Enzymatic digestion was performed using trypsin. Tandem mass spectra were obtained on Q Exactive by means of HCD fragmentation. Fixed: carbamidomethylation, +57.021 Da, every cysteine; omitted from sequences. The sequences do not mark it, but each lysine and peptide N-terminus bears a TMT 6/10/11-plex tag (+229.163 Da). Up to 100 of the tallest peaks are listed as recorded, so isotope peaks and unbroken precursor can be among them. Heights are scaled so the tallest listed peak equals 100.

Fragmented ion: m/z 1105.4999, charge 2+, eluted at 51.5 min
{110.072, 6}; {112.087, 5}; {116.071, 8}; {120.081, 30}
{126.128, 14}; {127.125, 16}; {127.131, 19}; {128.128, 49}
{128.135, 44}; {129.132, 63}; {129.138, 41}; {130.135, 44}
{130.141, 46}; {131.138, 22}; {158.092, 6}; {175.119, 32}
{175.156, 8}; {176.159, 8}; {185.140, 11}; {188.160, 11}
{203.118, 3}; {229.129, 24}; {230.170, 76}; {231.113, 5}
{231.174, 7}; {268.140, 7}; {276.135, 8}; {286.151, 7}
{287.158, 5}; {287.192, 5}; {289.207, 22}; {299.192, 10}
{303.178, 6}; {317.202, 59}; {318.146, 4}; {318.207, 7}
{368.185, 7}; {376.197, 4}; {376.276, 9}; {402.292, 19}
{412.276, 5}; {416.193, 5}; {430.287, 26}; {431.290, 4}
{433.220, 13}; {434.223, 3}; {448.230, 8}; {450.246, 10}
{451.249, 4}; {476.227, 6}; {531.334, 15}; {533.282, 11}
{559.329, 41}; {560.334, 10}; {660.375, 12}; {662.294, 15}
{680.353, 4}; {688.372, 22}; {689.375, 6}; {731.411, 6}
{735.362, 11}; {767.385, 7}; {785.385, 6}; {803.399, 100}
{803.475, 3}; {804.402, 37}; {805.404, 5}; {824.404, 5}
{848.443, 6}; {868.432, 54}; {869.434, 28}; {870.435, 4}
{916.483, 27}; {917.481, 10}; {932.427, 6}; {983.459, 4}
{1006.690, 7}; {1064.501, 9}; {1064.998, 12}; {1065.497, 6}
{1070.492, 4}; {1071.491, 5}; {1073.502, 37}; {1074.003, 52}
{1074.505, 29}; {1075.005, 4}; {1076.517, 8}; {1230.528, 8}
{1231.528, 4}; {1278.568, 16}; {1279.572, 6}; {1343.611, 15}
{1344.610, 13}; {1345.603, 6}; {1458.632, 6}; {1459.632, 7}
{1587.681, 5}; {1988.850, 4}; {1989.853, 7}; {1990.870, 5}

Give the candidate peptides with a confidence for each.
SLEEDICSDTSFM(+15.99)FQR - 99%

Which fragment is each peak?
112.09 is imm. R-NH3, 120.08 is imm. F, 126.13 is reporter ion, 127.13 is reporter ion, 127.13 is reporter ion, 128.13 is reporter ion, 128.14 is reporter ion, 129.13 is reporter ion, 129.14 is reporter ion, 130.14 is reporter ion, 130.14 is reporter ion, 131.14 is reporter ion, 158.09 is y1-NH3, 175.12 is y1, 230.17 is tag ion, 231.17 is tag ion iso1, 276.14 is FQ internal, 286.15 is y2-NH3, 289.21 is a1, 303.18 is y2, 317.20 is b1, 318.21 is b1 iso1, 402.29 is a2, 412.28 is b2-H2O, 430.29 is b2, 431.29 is b2 iso1, 433.22 is y3-NH3, 434.22 is y3-NH3 iso1, 450.25 is y3, 451.25 is y3 iso1, 531.33 is a3, 533.28 is y4-CH4SO, 559.33 is b3, 560.33 is b3 iso1, 660.38 is a4, 680.35 is y5-CH4SO, 688.37 is b4, 689.38 is b4 iso1, 767.39 is y6-CH4SO, 785.39 is b5-H2O, 803.40 is b5, 804.40 is b5 iso1, 805.40 is b5 iso2, 868.43 is y7-CH4SO, 869.43 is y7-CH4SO iso1, 870.44 is y7-CH4SO iso2, 916.48 is b6, 917.48 is b6 iso1, 932.43 is y7, 983.46 is y8-CH4SO, 1070.49 is y9-CH4SO, 1071.49 is y9-CH4SO iso1, 1073.50 is p-CH4SO(2+), 1074.00 is p-CH4SO(2+) iso1, 1074.51 is p-CH4SO(2+) iso2, 1075.01 is p-CH4SO(2+) iso3, 1076.52 is b7, 1230.53 is y10-CH4SO, 1231.53 is y10-CH4SO iso1, 1278.57 is b9, 1279.57 is b9 iso1, 1343.61 is y11-CH4SO, 1344.61 is y11-CH4SO iso1, 1345.60 is y11-CH4SO iso2, 1458.63 is y12-CH4SO, 1459.63 is y12-CH4SO iso1, 1587.68 is y13-CH4SO

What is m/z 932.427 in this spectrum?
The ion y7 accounts for m/z 932.427: the last 7 residues (TSFMFQR), charge 1+.